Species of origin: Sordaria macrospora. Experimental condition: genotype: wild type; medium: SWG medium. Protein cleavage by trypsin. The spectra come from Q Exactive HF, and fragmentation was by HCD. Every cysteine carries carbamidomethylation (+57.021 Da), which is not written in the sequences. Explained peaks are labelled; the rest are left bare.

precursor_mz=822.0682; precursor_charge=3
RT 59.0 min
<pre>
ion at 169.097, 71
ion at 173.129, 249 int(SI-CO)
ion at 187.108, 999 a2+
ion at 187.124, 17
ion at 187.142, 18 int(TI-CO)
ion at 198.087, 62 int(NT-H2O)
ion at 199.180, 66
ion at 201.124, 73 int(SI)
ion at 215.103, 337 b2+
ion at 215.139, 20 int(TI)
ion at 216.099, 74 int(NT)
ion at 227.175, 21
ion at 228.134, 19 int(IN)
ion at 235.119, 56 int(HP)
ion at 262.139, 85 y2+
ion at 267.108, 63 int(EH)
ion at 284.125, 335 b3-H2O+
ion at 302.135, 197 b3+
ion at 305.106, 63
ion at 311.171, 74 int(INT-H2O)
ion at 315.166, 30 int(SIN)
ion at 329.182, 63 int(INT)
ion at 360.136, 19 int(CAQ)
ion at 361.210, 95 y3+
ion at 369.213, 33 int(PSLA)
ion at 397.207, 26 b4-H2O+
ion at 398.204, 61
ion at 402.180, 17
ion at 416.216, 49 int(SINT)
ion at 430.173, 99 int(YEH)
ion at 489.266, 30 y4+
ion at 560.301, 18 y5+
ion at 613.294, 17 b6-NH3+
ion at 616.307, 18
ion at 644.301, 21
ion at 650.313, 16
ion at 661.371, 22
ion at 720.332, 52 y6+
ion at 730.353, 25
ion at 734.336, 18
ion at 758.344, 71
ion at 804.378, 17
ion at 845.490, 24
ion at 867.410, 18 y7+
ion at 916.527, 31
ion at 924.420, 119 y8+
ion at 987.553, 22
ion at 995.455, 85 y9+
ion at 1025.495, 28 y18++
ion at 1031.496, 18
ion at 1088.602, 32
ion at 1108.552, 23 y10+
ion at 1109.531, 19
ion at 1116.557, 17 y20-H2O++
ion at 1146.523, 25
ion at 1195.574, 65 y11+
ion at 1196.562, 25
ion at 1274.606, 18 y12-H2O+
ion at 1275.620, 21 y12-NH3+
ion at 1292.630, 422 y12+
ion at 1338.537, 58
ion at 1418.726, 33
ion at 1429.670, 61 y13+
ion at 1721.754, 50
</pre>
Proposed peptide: DVSINTIYEHPSLAGFCAQVDK
Estimated confidence: 99%
Chemical formula: C108H166N28O36S
Mass error: +3.5 ppm
Explained intensity: 83%
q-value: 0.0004
Source protein: Alpha-aminoadipate reductase (SMACR_01210, A0A8S8ZNX2)
Position in protein: 686-707
Species: Sordaria macrospora
Precursor neutral mass: 2463.183 Da
Order not shown by the fragments: D1-V2, N5-E9, D21-K22
Likely co-fragmented peptide: LINDTTAAALGWGITK, 2+, precursor 822.95. Ions: 227.175 = b2+ | 845.490 = y8+ | 916.527 = y9+ | 1088.602 = y11+ | 1418.726 = y14+